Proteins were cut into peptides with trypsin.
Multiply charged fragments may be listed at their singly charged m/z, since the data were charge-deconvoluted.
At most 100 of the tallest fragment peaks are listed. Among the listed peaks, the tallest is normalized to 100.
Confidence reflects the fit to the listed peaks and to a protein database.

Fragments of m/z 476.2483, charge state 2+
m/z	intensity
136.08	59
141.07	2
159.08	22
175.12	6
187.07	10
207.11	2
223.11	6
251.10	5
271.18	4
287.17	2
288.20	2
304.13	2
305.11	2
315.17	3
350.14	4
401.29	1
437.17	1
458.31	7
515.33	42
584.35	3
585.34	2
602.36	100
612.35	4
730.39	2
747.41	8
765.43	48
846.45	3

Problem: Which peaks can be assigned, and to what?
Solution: 175.12 y1 | 288.20 y2 | 401.29 y3 | 458.31 y4 | 515.33 y5 | 602.36 y6 | 765.43 y7 | 187.07 b2 | 350.14 b3 | 437.17 b4 | 271.18 y2-NH3 | 584.35 y6-H2O | 585.34 y6-NH3 | 747.41 y7-H2O | 159.08 a2 | 223.11 internal YS-CO | 251.10 internal YS | 315.17 internal SGGI | 136.08 imm(Y)

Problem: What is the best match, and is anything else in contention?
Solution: DAYSGGIIR
Conf.: 0.99

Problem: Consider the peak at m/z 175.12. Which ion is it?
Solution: m/z 175.12: y1, the last residue (R), charge 1+.

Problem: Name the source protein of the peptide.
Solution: Proteasome subunit beta (LOC113494173, A0A7E5VIN3, Trichoplusia ni), residues 240 to 248.

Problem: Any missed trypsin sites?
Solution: It has none.

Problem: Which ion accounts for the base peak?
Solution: The annotation at m/z 602.36 is y6, which stands for the last 6 residues (SGGIIR), charge 1+.